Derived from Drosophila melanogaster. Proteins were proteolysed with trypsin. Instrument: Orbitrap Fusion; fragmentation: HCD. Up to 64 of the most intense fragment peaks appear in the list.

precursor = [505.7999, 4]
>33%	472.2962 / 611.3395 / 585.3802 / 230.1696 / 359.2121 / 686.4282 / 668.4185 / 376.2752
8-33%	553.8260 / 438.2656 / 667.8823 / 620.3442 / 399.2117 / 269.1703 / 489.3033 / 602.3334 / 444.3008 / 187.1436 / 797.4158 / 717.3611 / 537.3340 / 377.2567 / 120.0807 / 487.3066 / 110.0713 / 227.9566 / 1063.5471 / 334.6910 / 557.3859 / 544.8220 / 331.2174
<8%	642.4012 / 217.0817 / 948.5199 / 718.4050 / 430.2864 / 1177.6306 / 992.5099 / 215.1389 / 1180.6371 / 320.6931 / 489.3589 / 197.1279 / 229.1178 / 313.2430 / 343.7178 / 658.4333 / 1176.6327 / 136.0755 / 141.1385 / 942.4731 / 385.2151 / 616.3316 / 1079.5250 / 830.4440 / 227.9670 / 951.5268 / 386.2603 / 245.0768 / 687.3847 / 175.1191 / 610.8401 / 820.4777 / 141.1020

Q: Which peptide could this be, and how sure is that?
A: [+229.1629]-ELLTLDEK[+229.1629]DEK[+229.1629], 0.99

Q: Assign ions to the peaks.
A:
ion	m/z
int. LT-CO	187.14
int. LT-H2O	197.13
int. LT	215.14
int. DE-CO	217.08
int. LD	229.12
tag ion	230.17
int. DE	245.08
a1	331.22
b1	359.21
y1	376.28
a2	444.30
b2	472.30
y2-H2O	487.31
y4++	489.30
y5-H2O++	544.82
y5++	553.83
a3	557.39
b3	585.38
y3-H2O	602.33
y6++	611.34
y3	620.34
a4	658.43
y7++	667.88
b4-H2O	668.42
b4	686.43
int. DEK[+229.1629]D	717.36
y8++	718.41

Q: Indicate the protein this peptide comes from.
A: Small ribosomal subunit protein uS4 (RpS9, P55935), residues 60 to 70.

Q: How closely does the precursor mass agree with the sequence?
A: -0.2 ppm, based on a calculated m/z of 505.8000.